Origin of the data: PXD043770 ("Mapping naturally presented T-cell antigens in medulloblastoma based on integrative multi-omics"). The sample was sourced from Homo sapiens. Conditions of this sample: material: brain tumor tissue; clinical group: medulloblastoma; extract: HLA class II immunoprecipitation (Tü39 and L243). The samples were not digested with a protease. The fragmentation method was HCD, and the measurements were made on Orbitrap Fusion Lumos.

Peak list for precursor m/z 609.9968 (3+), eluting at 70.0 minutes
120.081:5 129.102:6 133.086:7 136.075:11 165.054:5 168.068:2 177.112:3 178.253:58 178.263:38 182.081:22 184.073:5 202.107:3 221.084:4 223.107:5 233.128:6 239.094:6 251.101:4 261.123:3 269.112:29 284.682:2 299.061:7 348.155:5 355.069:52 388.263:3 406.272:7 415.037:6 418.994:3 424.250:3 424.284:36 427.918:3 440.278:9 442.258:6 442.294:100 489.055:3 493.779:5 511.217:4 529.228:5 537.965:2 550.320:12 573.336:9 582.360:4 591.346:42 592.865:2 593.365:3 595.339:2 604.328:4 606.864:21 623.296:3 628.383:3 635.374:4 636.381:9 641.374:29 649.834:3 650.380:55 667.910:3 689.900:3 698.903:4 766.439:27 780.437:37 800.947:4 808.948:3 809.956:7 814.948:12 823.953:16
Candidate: GPRRYTIAALLSPYSY
Conf.: fairly high, 90%
PTMs: none
Intensity explained: 34%
Backbone bonds with an ion: 7 of 15
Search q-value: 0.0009
Source protein: Transthyretin (TTR, P02766)
Location: 121-136
Measured neutral mass: 1826.969 Da
Identified fragments: 182.081 y1 | 269.112 y2 | 529.228 y4 | 493.779 b9^2+ | 550.320 b10^2+ | 606.864 b11^2+ | 650.380 b12^2+ | 698.903 b13^2+ | 780.437 b14^2+ | 823.953 b15^2+ | 251.101 y2-H2O | 511.217 y4-H2O | 641.374 b12-H2O^2+ | 689.900 b13-H2O^2+ | 814.948 b15-H2O^2+ | 348.155 int(SPY) | 136.075 Imm-Y